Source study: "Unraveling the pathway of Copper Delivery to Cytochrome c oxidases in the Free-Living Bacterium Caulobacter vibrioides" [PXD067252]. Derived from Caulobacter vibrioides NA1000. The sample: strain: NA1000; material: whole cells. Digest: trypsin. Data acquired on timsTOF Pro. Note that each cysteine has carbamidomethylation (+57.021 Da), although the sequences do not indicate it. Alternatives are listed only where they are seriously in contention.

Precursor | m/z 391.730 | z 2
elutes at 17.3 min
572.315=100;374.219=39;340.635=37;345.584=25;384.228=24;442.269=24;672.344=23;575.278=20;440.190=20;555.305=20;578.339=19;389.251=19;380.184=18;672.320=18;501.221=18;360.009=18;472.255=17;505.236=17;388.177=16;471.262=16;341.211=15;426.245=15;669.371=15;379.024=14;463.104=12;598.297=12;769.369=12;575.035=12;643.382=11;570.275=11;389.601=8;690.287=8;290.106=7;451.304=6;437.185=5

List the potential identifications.
IPTPAQR [0.98]

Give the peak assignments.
[(374.219, "y3 +AQR"), (471.262, "y4 +P"), (572.315, "y5 +T"), (669.371, "y6 +P")]

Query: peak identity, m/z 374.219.
The peak at m/z 374.219 is y3: the last 3 residues (AQR), charge 1+.

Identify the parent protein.
Thiol-disulfide oxidoreductase (CCNA_03698, A0A0H3CFP6), residues 132 to 138.

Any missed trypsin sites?
No site was missed.

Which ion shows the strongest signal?
m/z: 572.315 | Ion: y5 | Description: the last 5 residues (TPAQR), charge 1+